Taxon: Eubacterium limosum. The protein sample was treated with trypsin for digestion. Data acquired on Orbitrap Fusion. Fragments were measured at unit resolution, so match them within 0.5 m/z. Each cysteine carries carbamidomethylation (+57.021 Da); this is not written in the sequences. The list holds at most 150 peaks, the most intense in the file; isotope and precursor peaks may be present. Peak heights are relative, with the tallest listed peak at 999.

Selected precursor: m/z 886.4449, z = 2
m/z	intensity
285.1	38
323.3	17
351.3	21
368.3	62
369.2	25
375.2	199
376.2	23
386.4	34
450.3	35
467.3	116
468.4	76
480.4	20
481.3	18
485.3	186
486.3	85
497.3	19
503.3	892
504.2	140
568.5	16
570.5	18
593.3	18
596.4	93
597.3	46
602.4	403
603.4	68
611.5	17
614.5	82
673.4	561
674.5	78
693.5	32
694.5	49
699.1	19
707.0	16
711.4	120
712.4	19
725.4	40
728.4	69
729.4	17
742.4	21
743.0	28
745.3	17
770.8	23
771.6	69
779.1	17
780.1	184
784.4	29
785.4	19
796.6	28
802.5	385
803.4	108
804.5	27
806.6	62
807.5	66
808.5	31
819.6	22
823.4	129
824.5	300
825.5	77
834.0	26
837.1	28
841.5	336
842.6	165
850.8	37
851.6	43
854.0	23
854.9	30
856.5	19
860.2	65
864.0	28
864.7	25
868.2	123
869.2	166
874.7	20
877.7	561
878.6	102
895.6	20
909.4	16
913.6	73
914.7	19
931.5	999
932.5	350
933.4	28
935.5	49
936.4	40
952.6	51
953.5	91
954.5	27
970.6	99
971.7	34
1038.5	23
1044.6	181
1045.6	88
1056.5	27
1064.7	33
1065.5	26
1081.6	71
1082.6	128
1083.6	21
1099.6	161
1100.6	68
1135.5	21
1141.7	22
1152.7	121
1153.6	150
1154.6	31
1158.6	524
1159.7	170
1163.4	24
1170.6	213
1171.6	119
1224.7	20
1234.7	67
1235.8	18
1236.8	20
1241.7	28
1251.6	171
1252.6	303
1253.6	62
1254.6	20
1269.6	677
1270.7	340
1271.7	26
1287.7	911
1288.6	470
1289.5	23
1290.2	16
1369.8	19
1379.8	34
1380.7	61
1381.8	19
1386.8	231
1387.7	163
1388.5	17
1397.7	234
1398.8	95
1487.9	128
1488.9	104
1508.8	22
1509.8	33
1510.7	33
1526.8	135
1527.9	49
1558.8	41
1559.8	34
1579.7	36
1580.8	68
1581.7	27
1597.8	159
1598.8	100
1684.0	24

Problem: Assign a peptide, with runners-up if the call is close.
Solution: VNATVENIEEAVQEAR (0.99)

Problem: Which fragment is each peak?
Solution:
368.3: b4-H2O
375.2: y3
376.2: y3 M+1
386.4: b4
467.3: b5-H2O
485.3: b5
503.3: y4
504.2: y4 M+1
596.4: b6-H2O
602.4: y5
603.4: y5 M+1
614.5: b6
673.4: y6
674.5: y6 M+1
711.4: b7-NH3
712.4: b7-NH3 M+1
728.4: b7
729.4: b7 M+1
780.1: y14++
784.4: y7-H2O
802.5: y7
803.4: y7 M+1
823.4: b8-H2O
824.5: b8-NH3
825.5: b8-NH3 M+1
837.1: y15++
841.5: b8
842.6: b8 M+1
877.7: precursor-H2O++
931.5: y8
932.5: y8 M+1
952.6: b9-H2O
953.5: b9-NH3
954.5: b9-NH3 M+1
970.6: b9
971.7: b9 M+1
1044.6: y9
1045.6: y9 M+1
1081.6: b10-H2O
1082.6: b10-NH3
1083.6: b10-NH3 M+1
1099.6: b10
1100.6: b10 M+1
1152.7: b11-H2O
1153.6: b11-NH3
1154.6: b11-NH3 M+1
1158.6: y10
1159.7: y10 M+1
1170.6: b11
1171.6: b11 M+1
1241.7: a12
1251.6: b12-H2O
1252.6: b12-NH3
1253.6: b12-NH3 M+1
1269.6: b12
1270.7: b12 M+1
1287.7: y11
1288.6: y11 M+1
1379.8: b13-H2O
1380.7: b13-NH3
1381.8: b13-NH3 M+1
1386.8: y12
1387.7: y12 M+1
1397.7: b13
1398.8: b13 M+1
1487.9: y13
1488.9: y13 M+1
1508.8: b14-H2O
1509.8: b14-NH3
1510.7: b14-NH3 M+1
1526.8: b14
1527.9: b14 M+1
1558.8: y14
1559.8: y14 M+1
1580.8: b15-NH3
1581.7: b15-NH3 M+1
1597.8: b15
1598.8: b15 M+1

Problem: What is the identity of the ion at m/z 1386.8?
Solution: The peak at m/z 1386.8 is the ion y12, which here means the last 12 residues (VENIEEAVQEAR), charge 1+.

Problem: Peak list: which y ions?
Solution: y3, y4, y5, y6, y7, y8, y9, y10, y11, y12, y13, y14 and y15.